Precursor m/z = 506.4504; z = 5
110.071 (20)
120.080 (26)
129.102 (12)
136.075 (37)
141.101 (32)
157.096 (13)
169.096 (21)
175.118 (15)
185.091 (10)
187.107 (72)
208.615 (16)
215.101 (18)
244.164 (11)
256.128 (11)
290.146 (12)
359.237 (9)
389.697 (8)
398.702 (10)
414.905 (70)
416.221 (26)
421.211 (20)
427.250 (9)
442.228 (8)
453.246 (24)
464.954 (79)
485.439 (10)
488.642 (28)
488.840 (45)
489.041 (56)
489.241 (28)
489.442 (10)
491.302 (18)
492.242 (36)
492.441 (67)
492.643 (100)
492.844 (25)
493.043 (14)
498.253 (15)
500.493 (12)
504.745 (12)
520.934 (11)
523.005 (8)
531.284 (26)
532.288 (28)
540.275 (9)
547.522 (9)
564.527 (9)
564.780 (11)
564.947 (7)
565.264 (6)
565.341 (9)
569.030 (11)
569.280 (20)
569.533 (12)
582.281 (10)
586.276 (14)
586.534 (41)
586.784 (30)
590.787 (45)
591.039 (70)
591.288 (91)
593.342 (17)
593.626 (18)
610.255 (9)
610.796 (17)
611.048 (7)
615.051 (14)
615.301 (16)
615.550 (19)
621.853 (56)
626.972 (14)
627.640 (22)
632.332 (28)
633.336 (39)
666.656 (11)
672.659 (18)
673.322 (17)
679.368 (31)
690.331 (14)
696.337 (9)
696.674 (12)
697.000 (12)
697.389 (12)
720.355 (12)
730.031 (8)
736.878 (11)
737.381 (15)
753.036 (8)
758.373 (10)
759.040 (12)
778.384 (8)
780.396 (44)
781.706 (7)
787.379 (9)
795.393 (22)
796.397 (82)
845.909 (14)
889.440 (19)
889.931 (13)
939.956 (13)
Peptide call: APSSVAHTSMSDN(deam)GGFKRPLAPSGR
Confidence in the match: 99%
Modifications: deamidation on N13
Calculated monoisotopic mass: 2527.2238 Da
Explained intensity: 36%
Source protein: U5 small nuclear ribonucleoprotein TSSC4 (TSSC4, Q9Y5U2)
Protein positions: 107-131
Species: Homo sapiens
Order not fixed by the main ion series: S4-V5, T8-S9, G15-F16, P19-A21, P22-G24
Explained peaks: 110.071 = immonium H, 120.080 = immonium F, 141.101 = a2, 169.096 = b2, 175.118 = y1, 208.615 = y4++, 256.128 = b3, 414.905 = y12+++, 416.221 = y4, 427.250 = y8++, 442.228 = b5, 453.246 = y13+++, 491.302 = y9++, 492.242 = y24^5, 492.441 = y24^5 M+1, 492.643 = y24^5 M+2, 492.844 = y24^5 M+3, 593.342 = y11++, 621.853 = y12++, 626.972 = y18+++, 672.659 = y19+++, 679.368 = y13++, 696.337 = y20+++, 696.674 = y20+++ M+1, 697.389 = y7, 736.878 = y14++, 737.381 = y14++ M+1, 758.373 = y22+++, 780.396 = y15++, 787.379 = y23+++, 845.909 = y16++, 939.956 = y18++

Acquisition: The sample analysed here came from Homo sapiens. Protein digestion was performed with trypsin. Fragmentation mode: HCD.